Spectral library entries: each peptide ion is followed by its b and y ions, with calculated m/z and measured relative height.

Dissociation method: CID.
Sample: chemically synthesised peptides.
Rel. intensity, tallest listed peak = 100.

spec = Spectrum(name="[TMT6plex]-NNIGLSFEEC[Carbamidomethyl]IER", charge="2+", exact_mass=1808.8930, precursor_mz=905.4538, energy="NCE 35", ms2={
    344.213: (28, "b1"),
    417.246: (4, "y3"),
    458.256: (64, "b2"),
    571.340: (44, "b3"),
    577.276: (44, "y4"),
    628.362: (48, "b4"),
    676.829: (4, "y11++"),
    706.319: (48, "y5"),
    733.851: (12, "y12++"),
    741.446: (60, "b5"),
    828.478: (60, "b6"),
    835.361: (16, "y6"),
    975.546: (20, "b7"),
    982.430: (24, "y7"),
    1069.462: (48, "y8"),
    1104.589: (52, "b8"),
    1182.546: (20, "y9"),
    1233.631: (36, "b9"),
    1239.567: (100, "y10"),
    1352.651: (28, "y11"),
    1393.662: (12, "b10"),
    1466.694: (16, "y12"),
    1506.746: (8, "b11"),
    1635.789: (32, "b12")
})

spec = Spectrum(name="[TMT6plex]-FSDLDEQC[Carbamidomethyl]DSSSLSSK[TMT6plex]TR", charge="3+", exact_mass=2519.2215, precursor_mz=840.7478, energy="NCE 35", ms2={
    276.167: (2, "y2"),
    317.216: (1, "y3++"),
    360.732: (2, "y4++"),
    377.239: (10, "b1"),
    404.248: (4, "y5++"),
    460.790: (5, "y6++"),
    464.271: (4, "b2"),
    504.306: (5, "y7++"),
    547.822: (4, "y8++"),
    579.298: (51, "b3"),
    591.338: (100, "y9++"),
    633.424: (4, "y3"),
    648.852: (8, "y10++"),
    692.382: (12, "b4"),
    720.457: (8, "y4"),
    728.867: (7, "y11++"),
    792.896: (16, "y12++"),
    807.489: (75, "y5"),
    914.931: (8, "y14++"),
    920.573: (6, "y6"),
    936.451: (20, "b6"),
    971.473: (66, "y15++"),
    1007.605: (10, "y7"),
    1028.986: (6, "y16++"),
    1064.510: (17, "b7"),
    1072.502: (24, "y17++"),
    1094.637: (6, "y8"),
    1123.038: (2, "b16++"),
    1173.562: (20, "b17++"),
    1181.669: (39, "y9"),
    1224.540: (5, "b8"),
    1296.696: (5, "y10"),
    1339.567: (28, "b9"),
    1456.726: (1, "y11"),
    1584.785: (1, "y12")
})

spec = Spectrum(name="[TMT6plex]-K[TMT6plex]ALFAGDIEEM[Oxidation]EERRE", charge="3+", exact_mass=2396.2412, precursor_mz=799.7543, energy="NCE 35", ms2={
    460.263: (25, "y3"),
    581.355: (50, "b7++"),
    587.428: (100, "b1"),
    618.780: (75, "y9++"),
    702.419: (25, "b9++"),
    766.940: (50, "b10++"),
    969.500: (50, "b13++"),
    1161.703: (75, "b7")
})

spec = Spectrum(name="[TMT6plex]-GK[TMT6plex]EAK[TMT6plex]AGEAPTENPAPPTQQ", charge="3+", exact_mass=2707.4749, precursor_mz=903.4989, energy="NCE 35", ms2={
    473.235: (3, "y4"),
    570.288: (25, "y5"),
    641.325: (1, "y6"),
    729.948: (3, "b8++"),
    738.378: (2, "y7"),
    765.466: (2, "b9++"),
    813.993: (1, "b10++"),
    852.421: (2, "y8"),
    929.038: (4, "b12++"),
    986.059: (15, "b13++"),
    1034.586: (9, "b14++"),
    1070.104: (100, "b15++"),
    1118.631: (17, "b16++"),
    1217.681: (3, "b18++")
})

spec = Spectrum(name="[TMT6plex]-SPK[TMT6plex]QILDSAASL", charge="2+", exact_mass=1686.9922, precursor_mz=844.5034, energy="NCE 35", ms2={
    317.202: (3, "b1"),
    563.267: (9, "y6"),
    620.887: (100, "b7++"),
    664.403: (25, "b8++"),
    686.406: (11, "y11++"),
    699.922: (49, "b9++"),
    735.440: (52, "b10++"),
    771.513: (2, "b3"),
    778.956: (53, "b11++"),
    899.571: (2, "b4"),
    1012.656: (4, "b5"),
    1125.740: (3, "b6"),
    1240.767: (3, "b7"),
    1371.804: (5, "y11")
})

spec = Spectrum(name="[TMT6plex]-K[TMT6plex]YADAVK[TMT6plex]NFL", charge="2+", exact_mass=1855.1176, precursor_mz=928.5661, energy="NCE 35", ms2={
    587.428: (27, "b1"),
    635.356: (3, "y9++"),
    732.463: (33, "b7++"),
    750.491: (38, "b2"),
    789.485: (78, "b8++"),
    821.529: (13, "b3"),
    849.540: (66, "y5"),
    863.019: (75, "b9++"),
    920.577: (76, "y6"),
    936.555: (100, "b4"),
    1007.593: (13, "b5"),
    1035.604: (9, "y7"),
    1106.641: (26, "y8"),
    1269.704: (24, "y9")
})

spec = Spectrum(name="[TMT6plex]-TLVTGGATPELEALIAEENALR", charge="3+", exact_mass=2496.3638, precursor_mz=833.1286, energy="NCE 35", ms2={
    288.203: (7, "y2"),
    331.218: (3, "b1"),
    359.240: (13, "y3"),
    366.188: (1, "y6++"),
    401.706: (4, "y7++"),
    444.302: (4, "b2"),
    458.248: (10, "y8++"),
    473.283: (42, "y4"),
    514.790: (22, "y9++"),
    543.370: (12, "b3"),
    550.309: (3, "y10++"),
    602.326: (30, "y5"),
    644.418: (21, "b4"),
    671.372: (9, "y12++"),
    701.440: (12, "b5"),
    731.368: (70, "y6"),
    735.894: (16, "y13++"),
    758.461: (16, "b6"),
    784.420: (24, "y14++"),
    802.405: (100, "y7"),
    870.462: (12, "y16++"),
    915.489: (24, "y8"),
    927.484: (4, "y18++"),
    930.546: (51, "b8"),
    978.008: (3, "y19++"),
    1027.599: (6, "b9"),
    1028.573: (16, "y9"),
    1084.084: (10, "y21++"),
    1099.611: (3, "y10"),
    1156.641: (3, "b10"),
    1269.725: (1, "b11"),
    1398.768: (4, "b12"),
    1469.805: (3, "b13"),
    1567.833: (3, "y14"),
    1582.889: (1, "b14"),
    1695.973: (1, "b15")
})

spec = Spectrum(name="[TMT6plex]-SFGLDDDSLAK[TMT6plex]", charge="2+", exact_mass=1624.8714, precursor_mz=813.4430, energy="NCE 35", ms2={
    317.202: (11, "b1"),
    376.276: (22, "y1"),
    447.313: (20, "y2"),
    464.271: (11, "b2"),
    521.292: (14, "b3"),
    560.397: (7, "y3"),
    634.376: (14, "b4"),
    647.429: (100, "y4"),
    749.403: (67, "b5"),
    762.456: (59, "y5"),
    864.430: (58, "b6"),
    877.483: (56, "y6"),
    979.457: (87, "b7"),
    992.510: (19, "y7"),
    1066.489: (8, "b8"),
    1105.594: (6, "y8"),
    1162.615: (19, "y9"),
    1179.573: (9, "b9"),
    1250.610: (15, "b10"),
    1309.684: (13, "y10")
})

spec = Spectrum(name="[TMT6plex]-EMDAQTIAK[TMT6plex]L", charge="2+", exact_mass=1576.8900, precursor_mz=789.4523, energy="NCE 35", ms2={
    359.213: (14, "b1"),
    489.360: (14, "y2"),
    490.253: (12, "b2"),
    544.829: (2, "y8++"),
    560.397: (30, "y3"),
    605.280: (100, "b3"),
    673.481: (15, "y4"),
    676.317: (34, "b4"),
    723.905: (76, "b9++"),
    774.529: (19, "y5"),
    804.376: (14, "b5"),
    902.587: (10, "y6"),
    905.424: (14, "b6"),
    973.624: (74, "y7"),
    1018.508: (14, "b7"),
    1088.651: (15, "y8"),
    1089.545: (19, "b8"),
    1219.692: (13, "y9")
})

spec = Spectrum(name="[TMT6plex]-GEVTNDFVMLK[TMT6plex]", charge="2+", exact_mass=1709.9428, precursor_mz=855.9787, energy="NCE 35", ms2={
    287.192: (6, "b1"),
    376.276: (84, "y1"),
    416.234: (52, "b2"),
    433.772: (3, "y5++"),
    489.360: (41, "y2"),
    491.286: (3, "y6++"),
    515.303: (25, "b3"),
    598.831: (5, "y8++"),
    616.350: (20, "b4"),
    620.400: (77, "y3"),
    648.365: (2, "y9++"),
    712.886: (8, "y10++"),
    719.469: (33, "y4"),
    730.393: (20, "b5"),
    845.420: (100, "b6"),
    866.537: (100, "y5"),
    981.564: (22, "y6"),
    992.489: (39, "b7"),
    1091.557: (59, "b8"),
    1095.607: (23, "y7"),
    1196.655: (42, "y8"),
    1222.598: (50, "b9"),
    1295.723: (27, "y9"),
    1335.682: (44, "b10"),
    1424.766: (3, "y10")
})

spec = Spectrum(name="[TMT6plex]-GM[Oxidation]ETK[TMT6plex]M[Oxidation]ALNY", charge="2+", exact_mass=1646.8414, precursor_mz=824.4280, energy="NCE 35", ms2={
    296.124: (1, "y2"),
    434.227: (3, "b2"),
    511.291: (7, "b5++"),
    563.270: (12, "b3"),
    584.809: (10, "b6++"),
    620.328: (20, "b7++"),
    627.281: (1, "y5"),
    664.317: (4, "b4"),
    676.870: (74, "b8++"),
    733.891: (100, "b9++"),
    984.539: (6, "y6"),
    1021.575: (11, "b5"),
    1085.586: (13, "y7"),
    1168.611: (3, "b6"),
    1214.629: (2, "y8"),
    1352.732: (1, "b8"),
    1361.664: (1, "y9")
})

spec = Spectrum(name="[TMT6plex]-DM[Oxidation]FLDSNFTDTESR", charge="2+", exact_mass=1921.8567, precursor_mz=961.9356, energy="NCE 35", ms2={
    345.197: (12, "b1"),
    391.194: (1, "y3"),
    428.196: (3, "y7++"),
    492.233: (44, "b2"),
    607.268: (4, "y5"),
    639.301: (4, "b3"),
    708.316: (5, "y6"),
    752.385: (7, "b4"),
    855.384: (4, "y7"),
    867.412: (50, "b5"),
    969.427: (3, "y8"),
    1056.459: (100, "y9"),
    1068.487: (4, "b7"),
    1171.486: (15, "y10"),
    1215.555: (5, "b8"),
    1284.570: (7, "y11"),
    1316.603: (3, "b9"),
    1431.639: (30, "y12"),
    1532.678: (2, "b11"),
    1578.674: (6, "y13"),
    1661.720: (6, "b12"),
    1748.752: (2, "b13")
})